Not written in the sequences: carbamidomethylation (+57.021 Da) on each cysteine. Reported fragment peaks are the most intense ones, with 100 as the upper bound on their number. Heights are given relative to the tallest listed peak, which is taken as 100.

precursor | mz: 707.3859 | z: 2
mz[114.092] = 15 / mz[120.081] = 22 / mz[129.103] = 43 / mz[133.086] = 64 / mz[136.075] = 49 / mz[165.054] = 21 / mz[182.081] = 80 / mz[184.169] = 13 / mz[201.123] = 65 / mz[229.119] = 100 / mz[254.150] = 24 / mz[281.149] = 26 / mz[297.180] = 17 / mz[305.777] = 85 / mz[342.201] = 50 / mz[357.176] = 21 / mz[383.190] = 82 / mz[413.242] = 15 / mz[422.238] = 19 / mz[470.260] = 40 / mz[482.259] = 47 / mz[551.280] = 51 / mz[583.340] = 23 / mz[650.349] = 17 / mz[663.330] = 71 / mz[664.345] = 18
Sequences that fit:
  DLLAGLPAPGVEVY [99%]
Theoretical neutral mass: 1412.7551 Da | Precursor mass error: +1.5 ppm | Cleavages seen: 8 of 13 | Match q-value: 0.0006 | Protein: Phosphatidylcholine-sterol acyltransferase (LCAT, P04180) | Measured neutral mass: 1412.757 Da | Order not fixed by the main ion series: D1-L2, P7-A8, P9-E12
Peak assignments: immonium Y at 136.075 | y1 at 182.081 | a2 at 201.123 | b2 at 229.119 | internal-PGV at 254.150 | y2 at 281.149 | b3 at 342.201 | internal-PGVE at 383.190 | b4 at 413.242 | internal-PAPGV at 422.238 | b5 at 470.260 | internal-PGVEV at 482.259 | internal-PAPGVE at 551.280 | b6 at 583.340 | y6 at 663.330

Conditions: Species: Homo sapiens. The sample: material: HDL from plasma; clinical group: healthy control (potential kidney donor). Proteolysis: trypsin. Instrument for these spectra: Q Exactive.